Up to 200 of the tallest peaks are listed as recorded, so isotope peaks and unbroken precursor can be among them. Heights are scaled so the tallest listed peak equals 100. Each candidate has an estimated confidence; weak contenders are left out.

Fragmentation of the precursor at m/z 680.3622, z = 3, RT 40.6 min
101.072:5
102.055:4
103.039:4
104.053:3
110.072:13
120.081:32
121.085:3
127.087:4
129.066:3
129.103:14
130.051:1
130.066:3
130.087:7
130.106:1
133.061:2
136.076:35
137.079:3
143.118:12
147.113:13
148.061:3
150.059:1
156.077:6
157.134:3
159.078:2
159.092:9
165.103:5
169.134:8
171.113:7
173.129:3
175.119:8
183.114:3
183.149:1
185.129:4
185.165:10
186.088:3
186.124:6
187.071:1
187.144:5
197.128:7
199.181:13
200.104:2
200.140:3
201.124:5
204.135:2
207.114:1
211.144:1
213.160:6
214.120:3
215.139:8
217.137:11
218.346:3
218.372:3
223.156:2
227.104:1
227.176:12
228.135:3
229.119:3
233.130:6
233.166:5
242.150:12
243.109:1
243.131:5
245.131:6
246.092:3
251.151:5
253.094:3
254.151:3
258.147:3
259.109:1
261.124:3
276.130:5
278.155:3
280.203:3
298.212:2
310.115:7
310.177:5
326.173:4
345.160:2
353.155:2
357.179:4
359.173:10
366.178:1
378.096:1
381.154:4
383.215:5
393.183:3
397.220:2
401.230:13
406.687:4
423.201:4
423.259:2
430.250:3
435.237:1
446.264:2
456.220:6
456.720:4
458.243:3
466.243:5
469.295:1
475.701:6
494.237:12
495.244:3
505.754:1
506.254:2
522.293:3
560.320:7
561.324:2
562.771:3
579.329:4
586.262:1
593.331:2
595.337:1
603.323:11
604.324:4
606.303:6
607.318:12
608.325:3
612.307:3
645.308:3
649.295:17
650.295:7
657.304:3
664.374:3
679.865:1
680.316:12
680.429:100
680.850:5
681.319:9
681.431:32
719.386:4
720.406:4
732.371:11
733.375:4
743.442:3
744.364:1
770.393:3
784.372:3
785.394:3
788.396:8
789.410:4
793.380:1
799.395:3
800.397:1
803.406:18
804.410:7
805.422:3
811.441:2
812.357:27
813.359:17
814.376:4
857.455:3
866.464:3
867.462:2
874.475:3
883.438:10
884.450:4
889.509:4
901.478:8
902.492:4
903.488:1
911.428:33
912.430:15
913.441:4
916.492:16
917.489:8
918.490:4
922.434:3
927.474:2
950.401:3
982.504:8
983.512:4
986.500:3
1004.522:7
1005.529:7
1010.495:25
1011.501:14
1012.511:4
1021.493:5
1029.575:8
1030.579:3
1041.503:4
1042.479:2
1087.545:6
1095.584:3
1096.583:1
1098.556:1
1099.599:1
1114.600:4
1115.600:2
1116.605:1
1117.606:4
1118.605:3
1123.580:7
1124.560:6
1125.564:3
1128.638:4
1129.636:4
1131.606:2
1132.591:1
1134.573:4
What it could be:
  RYEAEYVVILAGDHIYK (secure, 99%)
Modified residues: none | Calculated monoisotopic mass: 2038.0524 Da | Error: +6.1 ppm | Explained intensity: 37% | Backbone bonds with an ion: 11 of 16 | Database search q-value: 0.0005 | Measured neutral mass: 2038.065 Da
Fragment annotation: imm E 102.055, imm H 110.072, y1-18 129.103, y1-17 130.087, imm Y 136.076, imm Y+i 137.079, y1 147.113, int. LAG 242.150, int. ILA 298.212, int. GDH 310.115, y2 310.177, int. LAGD 357.179, int. DHI 366.178, int. AGDH 381.154, b6(2+) 406.687, int. GDHI 423.201, y3 423.259, b7(2+) 456.220, b7(2+)+i 456.720, b8(2+) 505.754, b8(2+)+i 506.254, y4 560.320, y4+i 561.324, b5 649.295, b5+i 650.295, y6 732.371, y6+i 733.375, y7-18 785.394, y7 803.406, y7+i 804.410, b6 812.357, b6+i 813.359, a7 883.438, a7+i 884.450, b7 911.428, b7+i 912.430, b7+2i 913.441, y8 916.492, y8+i 917.489, y8+2i 918.490, a8 982.504, a8+i 983.512, b8 1010.495, b8+i 1011.501, b8+2i 1012.511, y9 1029.575, y9+i 1030.579, a9 1095.584, a9+i 1096.583, b9 1123.580, y10 1128.638, y10+i 1129.636
Likely interfering peptide: IMNVLGQPIDMK (2+), giving b2 245.131, y2 278.155, b3 359.173, y3 393.183, b4 458.243, y7 788.396, y8 901.478, y10 1114.600

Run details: Proteins were digested with trypsin. Acquisition instrument: Q Exactive.